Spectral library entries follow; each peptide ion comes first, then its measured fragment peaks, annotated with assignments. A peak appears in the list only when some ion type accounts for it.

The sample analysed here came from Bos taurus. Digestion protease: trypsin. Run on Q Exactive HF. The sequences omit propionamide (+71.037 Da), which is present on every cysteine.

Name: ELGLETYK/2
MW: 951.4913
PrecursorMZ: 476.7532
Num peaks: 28
74.060 27 immonium T
84.045 78 immonium E-H2O
84.081 111 immonium K-NH3
86.097 999 immonium L/I
102.055 137 a1
129.102 171 y1-H2O
130.086 94 y1-NH3
136.075 99 immonium Y
143.118 277 LG-CO internal
147.113 209 y1
171.113 122 LG internal
213.086 34 ET-H2O internal
215.139 433 a2
225.123 186 b2-H2O
231.096 26 ET internal
243.133 67 b2
292.165 21 y2-H2O
300.154 30 b3
310.177 139 y2
327.177 22 y5++
395.227 19 b4-H2O
401.202 37 GLET internal
411.224 195 y3
522.257 143 y4-H2O
540.266 307 y4
653.347 44 y5
692.360 29 y6-H2O
710.371 361 y6
P(correct): 99%

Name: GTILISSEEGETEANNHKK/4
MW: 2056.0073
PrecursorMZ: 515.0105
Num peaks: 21
147.112 540 y1
159.077 624 b2
187.070 320 EG internal
199.180 616 IL-CO internal
201.124 219 IS internal
227.175 363 IL internal
254.149 687 b3-H2O
272.160 300 b3
385.243 419 b4
471.245 379 y8++
535.763 208 y9++
555.767 166 y10-NH3++
564.274 999 y10++
619.789 420 y11-H2O++
628.790 515 y11++
693.318 199 y12++
711.389 409 y6
780.351 358 y14++
780.851 471 y14++ isotope
840.431 238 y7
941.460 248 y17-NH3++
P(correct): 99%

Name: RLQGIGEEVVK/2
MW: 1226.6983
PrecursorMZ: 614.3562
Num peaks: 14
86.097 987 immonium L/I
102.055 344 immonium E
129.102 631 y1-H2O
130.086 510 y1-NH3
147.113 977 y1
187.070 127 GE internal
228.169 137 y2-H2O
246.181 505 y2
442.238 196 b8++
568.361 147 b5
754.419 209 b7
883.459 999 b8
982.528 626 b9
1081.605 365 b10
P(correct): 99%